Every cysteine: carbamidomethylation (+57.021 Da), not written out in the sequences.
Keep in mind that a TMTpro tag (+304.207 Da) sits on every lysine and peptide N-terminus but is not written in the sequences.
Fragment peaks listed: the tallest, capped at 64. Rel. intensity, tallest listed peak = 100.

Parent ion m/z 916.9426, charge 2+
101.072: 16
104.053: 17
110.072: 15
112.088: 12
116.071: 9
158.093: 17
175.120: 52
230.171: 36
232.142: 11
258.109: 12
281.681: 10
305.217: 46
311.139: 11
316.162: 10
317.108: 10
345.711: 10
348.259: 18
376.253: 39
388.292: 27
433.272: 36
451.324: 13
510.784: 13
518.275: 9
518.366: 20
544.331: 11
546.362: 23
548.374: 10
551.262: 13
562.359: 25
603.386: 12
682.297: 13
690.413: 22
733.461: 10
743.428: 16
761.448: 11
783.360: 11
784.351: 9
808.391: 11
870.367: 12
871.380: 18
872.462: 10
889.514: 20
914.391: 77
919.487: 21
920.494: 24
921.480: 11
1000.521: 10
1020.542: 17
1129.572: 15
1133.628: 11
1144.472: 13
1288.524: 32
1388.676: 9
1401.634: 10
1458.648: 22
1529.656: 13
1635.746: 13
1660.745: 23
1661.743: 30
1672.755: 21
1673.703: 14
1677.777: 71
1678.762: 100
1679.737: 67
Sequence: AGLGSGGDMTMSMTGR
Conf.: almost certain, 99%
Elemental formula: C66[13C]7H126N20[15N]2O26S3
Monoisotopic mass: 1831.8551 Da
Precursor error: +8.5 ppm
Matched intensity: 37%
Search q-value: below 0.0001
Species: Mus musculus
Fragment ions: Imm-M = 104.053, Imm-R-NH3 = 112.088, y1-NH3 = 158.093, y1 = 175.120, y2 = 232.142, intact tag = 305.217, y3-NH3 = 316.162, int. SGGD = 317.108, a1 = 348.259, b1 = 376.253, b2 = 433.272, a3 = 518.366, b3 = 546.362, y5 = 551.262, b4 = 603.386, y6 = 682.297, b5 = 690.413, y7 = 783.360, y8 = 914.391, b8 = 919.487, b8 13C = 920.494

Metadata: The sample was taken from Mus musculus. Sample details: material: medial prefrontal cortex. enzyme=trypsin. Data were collected on Orbitrap Fusion Lumos.